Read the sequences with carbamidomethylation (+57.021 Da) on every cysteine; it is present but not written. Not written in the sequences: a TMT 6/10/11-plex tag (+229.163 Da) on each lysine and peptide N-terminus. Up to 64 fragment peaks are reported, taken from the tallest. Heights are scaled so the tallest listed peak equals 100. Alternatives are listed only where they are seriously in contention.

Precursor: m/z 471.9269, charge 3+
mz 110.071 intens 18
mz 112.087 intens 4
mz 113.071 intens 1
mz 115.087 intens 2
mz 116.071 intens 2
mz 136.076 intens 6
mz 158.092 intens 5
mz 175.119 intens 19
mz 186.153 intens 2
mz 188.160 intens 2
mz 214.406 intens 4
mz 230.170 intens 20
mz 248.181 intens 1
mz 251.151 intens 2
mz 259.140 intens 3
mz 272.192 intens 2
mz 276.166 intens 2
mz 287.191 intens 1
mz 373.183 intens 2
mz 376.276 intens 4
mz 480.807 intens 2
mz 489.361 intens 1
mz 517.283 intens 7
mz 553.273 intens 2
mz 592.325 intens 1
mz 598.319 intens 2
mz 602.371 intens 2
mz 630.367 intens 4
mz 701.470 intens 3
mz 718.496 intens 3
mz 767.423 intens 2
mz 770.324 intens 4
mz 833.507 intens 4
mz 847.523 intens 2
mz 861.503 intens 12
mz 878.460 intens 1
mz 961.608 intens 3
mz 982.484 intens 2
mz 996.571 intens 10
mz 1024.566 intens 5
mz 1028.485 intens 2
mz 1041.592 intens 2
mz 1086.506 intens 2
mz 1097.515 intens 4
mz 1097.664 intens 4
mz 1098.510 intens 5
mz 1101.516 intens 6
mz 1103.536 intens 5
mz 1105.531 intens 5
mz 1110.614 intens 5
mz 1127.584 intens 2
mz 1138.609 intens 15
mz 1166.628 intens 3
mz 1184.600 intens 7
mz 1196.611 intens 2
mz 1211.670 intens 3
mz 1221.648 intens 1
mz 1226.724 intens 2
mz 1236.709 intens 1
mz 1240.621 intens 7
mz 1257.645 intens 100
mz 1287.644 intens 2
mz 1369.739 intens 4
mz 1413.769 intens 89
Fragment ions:
112.087  R-NH3 immonium
136.076  Y immonium
158.092  y1-NH3
175.119  y1
230.170  cleaved tag
259.140  y2-NH3
276.166  y2
287.191  b1
373.183  y3-NH3
553.273  y4
701.470  b3
770.324  y6
833.507  a4
861.503  b4
996.571  a5
1024.566  b5
1110.614  a6
1127.584  y7
1138.609  b6
1221.648  b7-H2O
1413.769  precursor
Possible identities:
* GKGCYNTR (prob. 0.99)
Molecular formula: C54[13C]8H102N16[15N]2O17S
Error: -0.8 ppm
Intensity explained: 47%
Bonds covered: 7 of 7
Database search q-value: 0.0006
Source protein: ATP-dependent RNA helicase DDX1 (DDX1, Q92499)
Species: Homo sapiens
Measured neutral mass: 1412.759 Da

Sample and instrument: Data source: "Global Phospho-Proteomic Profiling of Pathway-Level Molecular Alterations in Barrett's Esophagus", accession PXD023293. Sample: Homo sapiens. Recorded for this sample: material: esophageal biopsy; multiplexed: Barrett's esophagus, paired adjacent normal and non-Barrett's control biopsies. The sample was digested using trypsin. The instrument was Q Exactive HF-X. Fragments with a clear isotope pattern were recalculated as singly charged ions.